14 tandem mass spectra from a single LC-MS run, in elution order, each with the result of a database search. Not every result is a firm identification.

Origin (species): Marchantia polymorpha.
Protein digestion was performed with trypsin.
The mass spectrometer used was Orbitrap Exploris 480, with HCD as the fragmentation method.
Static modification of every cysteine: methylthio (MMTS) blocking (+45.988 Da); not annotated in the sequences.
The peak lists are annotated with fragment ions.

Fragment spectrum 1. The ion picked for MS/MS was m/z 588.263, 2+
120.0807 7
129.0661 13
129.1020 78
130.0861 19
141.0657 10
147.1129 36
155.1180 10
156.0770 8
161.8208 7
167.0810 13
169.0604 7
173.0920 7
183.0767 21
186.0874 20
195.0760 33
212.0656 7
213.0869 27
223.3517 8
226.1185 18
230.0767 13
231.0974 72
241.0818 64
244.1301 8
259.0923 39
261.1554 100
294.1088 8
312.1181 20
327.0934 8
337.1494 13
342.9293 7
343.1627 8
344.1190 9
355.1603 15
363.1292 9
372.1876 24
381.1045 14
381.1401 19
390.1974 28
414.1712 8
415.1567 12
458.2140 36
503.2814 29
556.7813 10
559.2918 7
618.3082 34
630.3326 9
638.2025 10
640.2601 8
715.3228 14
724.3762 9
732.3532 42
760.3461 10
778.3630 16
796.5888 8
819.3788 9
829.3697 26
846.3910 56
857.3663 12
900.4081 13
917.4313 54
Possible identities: no reliable match
Neutral mass: 1174.511 Da

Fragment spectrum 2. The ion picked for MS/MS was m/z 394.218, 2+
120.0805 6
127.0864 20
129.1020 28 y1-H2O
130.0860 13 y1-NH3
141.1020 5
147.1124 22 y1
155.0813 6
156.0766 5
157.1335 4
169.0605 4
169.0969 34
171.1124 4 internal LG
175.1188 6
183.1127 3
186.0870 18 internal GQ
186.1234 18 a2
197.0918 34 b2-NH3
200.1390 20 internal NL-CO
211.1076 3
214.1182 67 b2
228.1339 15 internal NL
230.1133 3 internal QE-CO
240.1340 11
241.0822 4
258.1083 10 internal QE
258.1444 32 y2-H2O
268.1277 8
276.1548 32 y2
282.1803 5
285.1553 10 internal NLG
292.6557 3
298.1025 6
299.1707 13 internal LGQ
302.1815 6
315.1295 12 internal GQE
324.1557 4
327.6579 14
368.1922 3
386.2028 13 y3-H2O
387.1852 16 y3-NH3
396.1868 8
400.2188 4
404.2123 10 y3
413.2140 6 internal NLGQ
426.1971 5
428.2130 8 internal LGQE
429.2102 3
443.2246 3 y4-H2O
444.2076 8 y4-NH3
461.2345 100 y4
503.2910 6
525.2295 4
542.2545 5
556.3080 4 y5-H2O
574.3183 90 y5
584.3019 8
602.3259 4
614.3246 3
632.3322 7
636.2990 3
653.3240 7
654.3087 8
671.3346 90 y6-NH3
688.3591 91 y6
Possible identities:
  VNLGQEK 99%
Modified residues: none; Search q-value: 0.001; Neutral mass: 786.421 Da

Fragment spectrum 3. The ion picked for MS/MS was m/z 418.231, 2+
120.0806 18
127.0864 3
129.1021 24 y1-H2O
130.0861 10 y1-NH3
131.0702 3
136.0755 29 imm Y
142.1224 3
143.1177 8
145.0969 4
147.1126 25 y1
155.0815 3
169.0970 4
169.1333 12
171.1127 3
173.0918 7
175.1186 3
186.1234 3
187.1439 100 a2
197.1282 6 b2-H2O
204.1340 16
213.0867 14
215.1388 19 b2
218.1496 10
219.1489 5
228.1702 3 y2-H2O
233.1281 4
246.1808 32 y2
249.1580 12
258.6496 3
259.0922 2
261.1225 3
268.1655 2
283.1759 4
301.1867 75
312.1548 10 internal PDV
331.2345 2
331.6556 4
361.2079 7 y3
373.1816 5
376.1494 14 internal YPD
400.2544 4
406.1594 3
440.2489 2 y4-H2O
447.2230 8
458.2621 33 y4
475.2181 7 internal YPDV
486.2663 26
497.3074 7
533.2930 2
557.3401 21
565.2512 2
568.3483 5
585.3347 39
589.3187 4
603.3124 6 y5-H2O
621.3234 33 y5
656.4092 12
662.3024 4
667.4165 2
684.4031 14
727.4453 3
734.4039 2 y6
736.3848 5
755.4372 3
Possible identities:
  TLYPDVK 95%
Modified residues: none; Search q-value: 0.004; Source protein: GDT1 family protein (AXG93_4697s1360, A0A176VNJ6); Taxon: Marchantia polymorpha; Neutral mass: 834.447 Da
Likely also present: RESLVVAPVPGK, 3+, precursor 417.92. Ions: y2 204.1340, y3 301.1867, b3 373.1816, y4 400.2544, b4 486.2663, y5 497.3074, y6 568.3483, b5 585.3347, y7 667.4165, b6 684.4031, b7 755.4372

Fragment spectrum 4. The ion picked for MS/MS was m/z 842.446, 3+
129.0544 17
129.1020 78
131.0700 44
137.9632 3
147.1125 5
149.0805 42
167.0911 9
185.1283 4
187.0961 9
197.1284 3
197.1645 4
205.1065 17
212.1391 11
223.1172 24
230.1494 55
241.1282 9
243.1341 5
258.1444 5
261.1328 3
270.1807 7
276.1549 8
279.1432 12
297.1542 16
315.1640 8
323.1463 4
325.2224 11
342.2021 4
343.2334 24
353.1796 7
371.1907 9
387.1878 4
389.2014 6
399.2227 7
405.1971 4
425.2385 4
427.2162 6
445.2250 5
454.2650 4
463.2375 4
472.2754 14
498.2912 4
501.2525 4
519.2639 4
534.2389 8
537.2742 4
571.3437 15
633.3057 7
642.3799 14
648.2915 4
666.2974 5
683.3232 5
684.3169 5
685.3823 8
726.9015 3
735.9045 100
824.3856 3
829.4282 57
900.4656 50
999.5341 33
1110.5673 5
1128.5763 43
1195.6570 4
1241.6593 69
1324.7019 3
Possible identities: unidentified
Neutral mass: 2524.316 Da

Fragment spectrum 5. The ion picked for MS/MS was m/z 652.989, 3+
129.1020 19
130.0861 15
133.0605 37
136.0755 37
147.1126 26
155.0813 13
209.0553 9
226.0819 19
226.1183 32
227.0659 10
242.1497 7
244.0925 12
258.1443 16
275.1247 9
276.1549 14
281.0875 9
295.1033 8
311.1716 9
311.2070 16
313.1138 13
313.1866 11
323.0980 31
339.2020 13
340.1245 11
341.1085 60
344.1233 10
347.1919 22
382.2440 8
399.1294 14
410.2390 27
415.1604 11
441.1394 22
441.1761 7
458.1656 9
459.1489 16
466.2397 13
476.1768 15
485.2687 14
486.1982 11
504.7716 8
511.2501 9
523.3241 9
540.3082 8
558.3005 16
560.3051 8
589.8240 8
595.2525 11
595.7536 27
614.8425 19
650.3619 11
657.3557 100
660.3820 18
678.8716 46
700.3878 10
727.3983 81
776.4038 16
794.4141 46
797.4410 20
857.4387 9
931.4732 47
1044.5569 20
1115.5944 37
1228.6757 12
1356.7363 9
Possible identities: unidentified
Neutral mass: 1955.945 Da

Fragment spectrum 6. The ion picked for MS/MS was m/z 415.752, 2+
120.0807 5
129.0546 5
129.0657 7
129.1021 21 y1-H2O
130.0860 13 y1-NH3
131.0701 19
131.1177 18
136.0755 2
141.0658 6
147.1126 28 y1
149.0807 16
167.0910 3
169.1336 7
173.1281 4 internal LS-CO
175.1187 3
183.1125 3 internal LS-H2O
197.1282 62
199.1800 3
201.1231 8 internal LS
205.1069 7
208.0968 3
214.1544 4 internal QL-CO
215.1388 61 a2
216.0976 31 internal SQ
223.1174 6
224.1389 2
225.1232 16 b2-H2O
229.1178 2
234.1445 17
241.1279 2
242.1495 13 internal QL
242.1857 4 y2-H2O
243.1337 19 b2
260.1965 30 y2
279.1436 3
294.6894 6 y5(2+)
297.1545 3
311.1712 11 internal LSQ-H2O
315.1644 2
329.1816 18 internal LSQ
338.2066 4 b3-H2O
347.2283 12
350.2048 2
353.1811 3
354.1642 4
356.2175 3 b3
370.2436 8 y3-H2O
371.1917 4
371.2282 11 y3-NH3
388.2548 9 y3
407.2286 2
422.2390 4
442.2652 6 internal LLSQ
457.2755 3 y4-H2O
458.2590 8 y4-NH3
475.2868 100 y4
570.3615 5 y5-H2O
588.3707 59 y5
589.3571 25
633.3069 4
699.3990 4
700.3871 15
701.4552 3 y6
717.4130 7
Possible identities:
  ELLSQLK 95%
Modified residues: none; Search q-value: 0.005; Source protein: PPIase cyclophilin-type domain-containing protein (AXG93_2884s1190, A0A176WNB5); Taxon: Marchantia polymorpha; Neutral mass: 829.489 Da

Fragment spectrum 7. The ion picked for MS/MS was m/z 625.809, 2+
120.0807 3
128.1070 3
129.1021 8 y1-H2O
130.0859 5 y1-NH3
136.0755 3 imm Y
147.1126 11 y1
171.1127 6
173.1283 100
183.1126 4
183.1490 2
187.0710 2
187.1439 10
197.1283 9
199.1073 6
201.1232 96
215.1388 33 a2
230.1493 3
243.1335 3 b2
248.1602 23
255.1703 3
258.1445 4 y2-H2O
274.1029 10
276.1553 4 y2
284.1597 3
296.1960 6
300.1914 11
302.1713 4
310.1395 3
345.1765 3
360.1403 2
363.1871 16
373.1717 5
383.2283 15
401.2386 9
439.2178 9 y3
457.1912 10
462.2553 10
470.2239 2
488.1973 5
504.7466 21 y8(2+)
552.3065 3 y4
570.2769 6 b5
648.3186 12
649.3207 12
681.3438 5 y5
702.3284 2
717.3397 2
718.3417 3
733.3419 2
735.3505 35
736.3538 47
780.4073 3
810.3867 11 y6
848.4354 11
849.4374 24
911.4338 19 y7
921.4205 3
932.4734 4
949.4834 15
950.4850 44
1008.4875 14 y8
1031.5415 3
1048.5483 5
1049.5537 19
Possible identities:
  ELPTEEIYEK 99%
Modified residues: none; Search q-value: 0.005; Neutral mass: 1249.603 Da
Likely also present: SLVTISGEVDTK, 2+, precursor 624.84. Ions: b2 201.1232, y2 248.1602, b3 300.1914, y3 363.1871, b4 401.2386, y4 462.2553, y6 648.3186, y7 735.3505, y8 848.4354, y9 949.4834, y10 1048.5483

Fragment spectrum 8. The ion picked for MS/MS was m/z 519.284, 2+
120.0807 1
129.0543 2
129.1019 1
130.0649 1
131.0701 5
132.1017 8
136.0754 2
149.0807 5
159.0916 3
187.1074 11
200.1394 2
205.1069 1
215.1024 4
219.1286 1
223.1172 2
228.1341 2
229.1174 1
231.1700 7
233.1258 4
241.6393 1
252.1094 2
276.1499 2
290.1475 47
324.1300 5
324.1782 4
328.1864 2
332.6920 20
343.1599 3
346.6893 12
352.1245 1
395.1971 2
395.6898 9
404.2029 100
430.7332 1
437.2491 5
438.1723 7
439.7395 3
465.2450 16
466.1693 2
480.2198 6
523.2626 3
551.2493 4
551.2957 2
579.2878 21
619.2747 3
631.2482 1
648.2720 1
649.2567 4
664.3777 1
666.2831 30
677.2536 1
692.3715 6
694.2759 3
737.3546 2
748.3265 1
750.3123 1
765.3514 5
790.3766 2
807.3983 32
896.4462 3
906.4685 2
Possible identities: unassigned
Neutral mass: 1036.553 Da

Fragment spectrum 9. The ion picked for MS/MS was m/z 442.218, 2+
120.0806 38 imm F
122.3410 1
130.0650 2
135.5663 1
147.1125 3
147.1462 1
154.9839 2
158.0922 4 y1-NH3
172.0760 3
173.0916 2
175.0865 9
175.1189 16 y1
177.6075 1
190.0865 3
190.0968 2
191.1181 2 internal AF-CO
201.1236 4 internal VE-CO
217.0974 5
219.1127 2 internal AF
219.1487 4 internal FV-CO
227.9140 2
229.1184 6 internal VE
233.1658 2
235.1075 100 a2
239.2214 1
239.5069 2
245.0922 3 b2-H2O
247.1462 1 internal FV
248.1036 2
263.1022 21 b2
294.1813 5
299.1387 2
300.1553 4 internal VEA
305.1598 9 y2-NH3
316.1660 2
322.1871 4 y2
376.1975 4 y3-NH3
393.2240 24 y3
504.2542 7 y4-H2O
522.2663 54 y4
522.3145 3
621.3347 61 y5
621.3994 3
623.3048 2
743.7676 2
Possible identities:
  DFVEAFR 90%
Modified residues: none; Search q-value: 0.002; Neutral mass: 882.421 Da

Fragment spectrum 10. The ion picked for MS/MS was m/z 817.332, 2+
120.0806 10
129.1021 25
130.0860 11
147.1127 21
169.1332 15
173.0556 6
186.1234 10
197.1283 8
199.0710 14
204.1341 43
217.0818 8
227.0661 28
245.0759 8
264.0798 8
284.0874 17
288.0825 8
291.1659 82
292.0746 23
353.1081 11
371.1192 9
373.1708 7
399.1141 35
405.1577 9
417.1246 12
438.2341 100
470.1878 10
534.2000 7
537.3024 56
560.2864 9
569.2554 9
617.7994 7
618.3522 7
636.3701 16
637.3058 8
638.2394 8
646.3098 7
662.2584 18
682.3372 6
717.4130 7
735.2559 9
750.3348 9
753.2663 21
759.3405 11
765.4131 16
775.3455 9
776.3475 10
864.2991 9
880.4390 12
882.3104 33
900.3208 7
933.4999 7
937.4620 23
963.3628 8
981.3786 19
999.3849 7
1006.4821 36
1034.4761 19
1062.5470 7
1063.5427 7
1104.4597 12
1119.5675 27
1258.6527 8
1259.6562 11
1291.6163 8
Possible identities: no reliable match
Neutral mass: 1632.649 Da

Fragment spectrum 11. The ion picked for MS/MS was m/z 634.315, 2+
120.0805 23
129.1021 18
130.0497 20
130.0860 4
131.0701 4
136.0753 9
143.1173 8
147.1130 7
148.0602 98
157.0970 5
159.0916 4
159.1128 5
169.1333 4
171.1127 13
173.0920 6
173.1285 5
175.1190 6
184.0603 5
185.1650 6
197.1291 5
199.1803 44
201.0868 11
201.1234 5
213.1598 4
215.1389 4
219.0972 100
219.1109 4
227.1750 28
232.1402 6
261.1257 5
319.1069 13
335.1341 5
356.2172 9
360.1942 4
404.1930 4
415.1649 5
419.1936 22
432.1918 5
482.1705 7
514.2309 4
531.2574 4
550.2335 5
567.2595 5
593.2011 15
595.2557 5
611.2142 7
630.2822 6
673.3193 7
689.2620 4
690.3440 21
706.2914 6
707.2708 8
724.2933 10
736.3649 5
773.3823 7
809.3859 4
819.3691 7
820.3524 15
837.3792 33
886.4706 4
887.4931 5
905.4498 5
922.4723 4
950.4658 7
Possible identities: unidentified
Neutral mass: 1266.615 Da

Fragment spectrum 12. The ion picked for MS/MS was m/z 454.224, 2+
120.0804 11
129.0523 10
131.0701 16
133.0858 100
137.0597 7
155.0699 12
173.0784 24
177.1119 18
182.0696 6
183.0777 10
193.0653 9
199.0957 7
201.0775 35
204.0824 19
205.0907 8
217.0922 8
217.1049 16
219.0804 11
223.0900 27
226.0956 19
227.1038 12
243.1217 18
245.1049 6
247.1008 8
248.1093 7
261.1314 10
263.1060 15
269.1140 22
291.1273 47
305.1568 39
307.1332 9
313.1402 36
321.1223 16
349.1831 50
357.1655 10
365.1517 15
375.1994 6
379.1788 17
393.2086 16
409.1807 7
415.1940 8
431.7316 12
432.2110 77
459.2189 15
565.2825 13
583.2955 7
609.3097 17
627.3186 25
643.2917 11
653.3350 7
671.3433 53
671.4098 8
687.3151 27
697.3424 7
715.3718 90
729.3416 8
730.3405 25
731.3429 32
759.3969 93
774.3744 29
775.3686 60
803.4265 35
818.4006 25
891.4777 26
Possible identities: unassigned
Neutral mass: 906.433 Da

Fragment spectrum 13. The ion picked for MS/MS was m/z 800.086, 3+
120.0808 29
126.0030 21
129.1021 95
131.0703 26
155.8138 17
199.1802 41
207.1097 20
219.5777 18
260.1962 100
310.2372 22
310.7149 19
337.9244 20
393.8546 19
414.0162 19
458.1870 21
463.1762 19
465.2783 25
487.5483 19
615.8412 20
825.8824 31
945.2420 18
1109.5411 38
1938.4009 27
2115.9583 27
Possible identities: no confident match
Neutral mass: 2397.236 Da

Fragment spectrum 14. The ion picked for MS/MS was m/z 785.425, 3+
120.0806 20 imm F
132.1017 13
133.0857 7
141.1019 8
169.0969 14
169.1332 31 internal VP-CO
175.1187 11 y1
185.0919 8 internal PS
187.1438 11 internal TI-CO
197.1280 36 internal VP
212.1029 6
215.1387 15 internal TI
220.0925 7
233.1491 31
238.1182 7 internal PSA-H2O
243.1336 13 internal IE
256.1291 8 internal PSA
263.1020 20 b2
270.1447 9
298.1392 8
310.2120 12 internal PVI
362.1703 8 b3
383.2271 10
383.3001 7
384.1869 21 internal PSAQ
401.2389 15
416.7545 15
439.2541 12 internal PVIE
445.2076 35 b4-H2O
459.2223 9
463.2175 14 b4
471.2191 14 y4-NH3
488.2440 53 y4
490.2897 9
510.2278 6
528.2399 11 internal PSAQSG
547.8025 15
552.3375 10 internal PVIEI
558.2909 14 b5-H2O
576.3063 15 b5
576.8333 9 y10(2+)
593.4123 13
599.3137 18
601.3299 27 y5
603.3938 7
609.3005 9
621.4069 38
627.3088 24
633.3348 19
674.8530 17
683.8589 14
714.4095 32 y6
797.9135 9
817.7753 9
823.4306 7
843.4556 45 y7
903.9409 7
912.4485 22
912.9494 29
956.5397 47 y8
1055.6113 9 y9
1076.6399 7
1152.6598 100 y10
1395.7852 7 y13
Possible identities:
  FDVTIPSAQSGVPVIEIIPSER 99%
Modified residues: none; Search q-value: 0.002; Neutral mass: 2353.253 Da